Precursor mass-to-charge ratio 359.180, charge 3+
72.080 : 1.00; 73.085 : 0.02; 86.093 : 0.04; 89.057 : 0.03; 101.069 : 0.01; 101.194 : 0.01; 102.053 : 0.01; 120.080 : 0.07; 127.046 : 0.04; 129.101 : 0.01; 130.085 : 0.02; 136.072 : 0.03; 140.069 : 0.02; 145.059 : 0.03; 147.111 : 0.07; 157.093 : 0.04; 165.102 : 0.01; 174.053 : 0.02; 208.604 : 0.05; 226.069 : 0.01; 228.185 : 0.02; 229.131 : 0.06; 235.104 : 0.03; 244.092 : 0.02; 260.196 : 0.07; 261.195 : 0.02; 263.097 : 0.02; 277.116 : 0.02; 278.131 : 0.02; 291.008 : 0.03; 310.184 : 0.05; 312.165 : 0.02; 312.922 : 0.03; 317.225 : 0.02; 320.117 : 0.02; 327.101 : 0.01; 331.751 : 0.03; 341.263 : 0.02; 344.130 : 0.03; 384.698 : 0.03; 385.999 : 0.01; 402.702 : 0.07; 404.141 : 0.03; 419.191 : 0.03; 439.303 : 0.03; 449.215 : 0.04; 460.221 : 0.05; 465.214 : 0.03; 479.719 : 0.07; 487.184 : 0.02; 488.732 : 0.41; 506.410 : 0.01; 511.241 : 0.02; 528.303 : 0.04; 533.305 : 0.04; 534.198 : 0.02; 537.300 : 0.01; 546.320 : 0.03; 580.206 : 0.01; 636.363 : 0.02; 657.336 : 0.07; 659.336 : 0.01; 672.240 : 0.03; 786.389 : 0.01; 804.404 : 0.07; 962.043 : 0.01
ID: VGDFEMHLK, 0.99
Modifications: none | Formula: C48H74N12O14S | Calculated mass: 1074.5168 Da | Explained intensity: 64% | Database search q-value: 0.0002 | Protein: Lipoyl-binding domain-containing protein (L484_012276, W9QJ96) | Position in protein: 120-128 | Precursor neutral mass: 1074.518 Da
Fragment annotation: 72.080 = imm. V; 488.732 = y8^2+; 479.719 = y8-18^2+; 402.702 = y6^2+; 120.080 = imm. F; 260.196 = y2; 657.336 = y5; 147.111 = y1; 804.404 = y6; 460.221 = y7^2+; 528.303 = y4; 465.214 = b8^2+; 419.191 = b4; 73.085 = imm. V M+1; 130.085 = y1-17; 277.116 = internal FE; 786.389 = y6-18; 129.101 = a2; 102.053 = imm. E

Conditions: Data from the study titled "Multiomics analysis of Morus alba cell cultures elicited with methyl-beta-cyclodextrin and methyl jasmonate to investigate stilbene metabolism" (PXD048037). The biological source of the sample is Morus alba. Conditions of this sample: material: suspension culture cells; extract: total protein, phenol extraction, tryptic digest; time: 48 h. For digestion, trypsin was used. The instrument was 6550 iFunnel Q-TOF LC/MS, and the fragmentation method was CID.